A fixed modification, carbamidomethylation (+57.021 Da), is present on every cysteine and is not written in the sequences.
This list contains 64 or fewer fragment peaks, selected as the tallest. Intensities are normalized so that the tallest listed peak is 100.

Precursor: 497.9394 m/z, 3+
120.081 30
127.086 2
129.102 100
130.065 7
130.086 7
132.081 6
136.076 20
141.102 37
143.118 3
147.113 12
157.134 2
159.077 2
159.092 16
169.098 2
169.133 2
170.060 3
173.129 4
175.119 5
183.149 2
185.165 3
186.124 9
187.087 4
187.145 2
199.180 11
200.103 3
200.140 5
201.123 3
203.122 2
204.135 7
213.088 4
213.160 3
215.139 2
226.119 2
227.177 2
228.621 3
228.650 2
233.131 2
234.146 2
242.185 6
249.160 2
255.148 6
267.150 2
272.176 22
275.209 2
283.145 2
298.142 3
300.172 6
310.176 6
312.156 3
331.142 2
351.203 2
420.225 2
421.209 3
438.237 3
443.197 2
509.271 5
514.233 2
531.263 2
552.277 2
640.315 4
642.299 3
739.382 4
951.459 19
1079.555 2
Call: IWLKPDVMAQYK
How sure: confident, 98%
Mods: none; Formula: C71H110N16O17S; Precursor mass error: +0.5 ppm; Share of listed intensity explained: 54%; Bond coverage: 9 of 11; Precursor neutral mass: 1490.796 Da; Stretches of unproven order: I1-W2, P5-D6
Labelled peaks:
120.081 30 ?
127.086 2 ?
129.102 100 y1-H2O+
130.065 7 ?
130.086 7 y1-NH3+
132.081 6 ?
136.076 20 Imm-Y
141.102 37 ?
143.118 3 ?
147.113 12 y1+
157.134 2 ?
159.077 2 ?
159.092 16 Imm-W
169.098 2 ?
169.133 2 ?
170.060 3 ?
173.129 4 ?
175.119 5 ?
183.149 2 ?
185.165 3 ?
186.124 9 ?
187.087 4 ?
187.145 2 ?
199.180 11 ?
200.103 3 ?
200.140 5 ?
201.123 3 ?
203.122 2 ?
204.135 7 ?
213.088 4 ?
213.160 3 ?
215.139 2 ?
226.119 2 ?
227.177 2 ?
228.621 3 ?
228.650 2 ?
233.131 2 ?
234.146 2 ?
242.185 6 ?
249.160 2 ?
255.148 6 ?
267.150 2 ?
272.176 22 a2+
275.209 2 ?
283.145 2 ?
298.142 3 ?
300.172 6 b2+
310.176 6 y2+
312.156 3 internal-PDV
331.142 2 internal-MAQ
351.203 2 ?
420.225 2 y3-H2O+
421.209 3 y3-NH3+
438.237 3 y3+
443.197 2 internal-PDVM
509.271 5 y4+
514.233 2 internal-PDVMA
531.263 2 ?
552.277 2 ?
640.315 4 y5+
642.299 3 ?
739.382 4 y6+
951.459 19 y8+
1079.555 2 y9+

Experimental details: The enzyme used for digestion was trypsin. How were the spectra acquired? On Q Exactive HF, using HCD.